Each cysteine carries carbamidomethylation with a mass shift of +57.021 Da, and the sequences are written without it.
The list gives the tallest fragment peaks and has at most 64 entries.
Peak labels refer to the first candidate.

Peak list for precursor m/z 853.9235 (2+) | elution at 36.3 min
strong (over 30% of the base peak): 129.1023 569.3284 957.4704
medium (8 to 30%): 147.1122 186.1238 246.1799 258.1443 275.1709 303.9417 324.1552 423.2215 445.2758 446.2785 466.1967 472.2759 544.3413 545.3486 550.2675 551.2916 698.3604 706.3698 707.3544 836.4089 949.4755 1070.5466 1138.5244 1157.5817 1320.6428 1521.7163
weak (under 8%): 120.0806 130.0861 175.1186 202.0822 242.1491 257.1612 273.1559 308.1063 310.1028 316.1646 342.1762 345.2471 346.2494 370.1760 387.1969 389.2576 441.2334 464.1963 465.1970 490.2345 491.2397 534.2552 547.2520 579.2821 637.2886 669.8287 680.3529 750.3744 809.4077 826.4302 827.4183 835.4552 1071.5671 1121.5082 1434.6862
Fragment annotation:
569.3284: y5
129.1023: y1-18
957.4704: y8
1157.5817: y10
186.1238: b2
246.1799: y2
1138.5244: b10
1521.7163: y13
1320.6428: y11
147.1122: y1
472.2759: y4
324.1552: int EPP
550.2675: b5
423.2215: int PPEV
1070.5466: y9
698.3604: y6
826.4302: y7
387.1969: b4
809.4077: y7-17
130.0861: y1-17
750.3744: b7
1434.6862: y12
202.0822: int SN
680.3529: y6-18
370.1760: b4-17
273.1559: b3
637.2886: b6
1121.5082: b10-17
Likeliest peptide: GKSNYSIMQEPPEVK
Est. probability: 99%
Chemical formula: C74H119N19O25S; Calculated monoisotopic mass: 1705.8345 Da; Explained intensity: 59%; Bond coverage: 12 of 14; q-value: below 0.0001; Observed mass: 1705.832 Da

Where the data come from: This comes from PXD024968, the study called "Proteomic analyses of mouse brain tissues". The sample analysed here came from Mus musculus. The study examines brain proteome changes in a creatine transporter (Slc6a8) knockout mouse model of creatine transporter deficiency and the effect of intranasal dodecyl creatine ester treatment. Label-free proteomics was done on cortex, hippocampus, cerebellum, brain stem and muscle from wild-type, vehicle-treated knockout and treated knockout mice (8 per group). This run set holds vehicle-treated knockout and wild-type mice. Proteins were subjected to digestion with trypsin. The mass spectrometer used was Q Exactive HF, with HCD as the fragmentation method.